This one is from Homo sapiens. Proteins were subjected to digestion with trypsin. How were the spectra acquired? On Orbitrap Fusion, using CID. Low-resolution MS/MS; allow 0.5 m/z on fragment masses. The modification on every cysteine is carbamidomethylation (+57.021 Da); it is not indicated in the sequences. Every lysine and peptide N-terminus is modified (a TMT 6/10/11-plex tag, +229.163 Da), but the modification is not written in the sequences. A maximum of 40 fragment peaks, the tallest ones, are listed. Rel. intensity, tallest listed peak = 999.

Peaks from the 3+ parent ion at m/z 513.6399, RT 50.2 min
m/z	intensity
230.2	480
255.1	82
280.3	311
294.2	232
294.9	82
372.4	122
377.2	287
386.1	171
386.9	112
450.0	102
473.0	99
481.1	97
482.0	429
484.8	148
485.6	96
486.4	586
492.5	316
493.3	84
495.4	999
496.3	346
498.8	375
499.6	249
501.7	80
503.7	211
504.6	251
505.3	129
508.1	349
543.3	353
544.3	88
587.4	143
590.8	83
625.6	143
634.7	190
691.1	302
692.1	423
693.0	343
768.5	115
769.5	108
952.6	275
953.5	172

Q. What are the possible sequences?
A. KPSPQPSSPR, 0.98

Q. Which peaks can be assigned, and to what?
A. b5^2 at 498.8; y5 at 543.3; precursor-H2O^3 at 508.1; y9 at 952.6; b1^2 at 294.2; b8^2 at 634.7; y9 13C at 953.5; b1 at 587.4; b8-H2O^2 at 625.6; y7 at 768.5; y5 13C at 544.3; b7^2 at 590.8; y2-NH3 at 255.1

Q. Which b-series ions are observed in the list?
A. b1, b5, b7 and b8.

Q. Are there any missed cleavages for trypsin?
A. Zero missed sites.

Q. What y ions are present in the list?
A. y5, y7 and y9.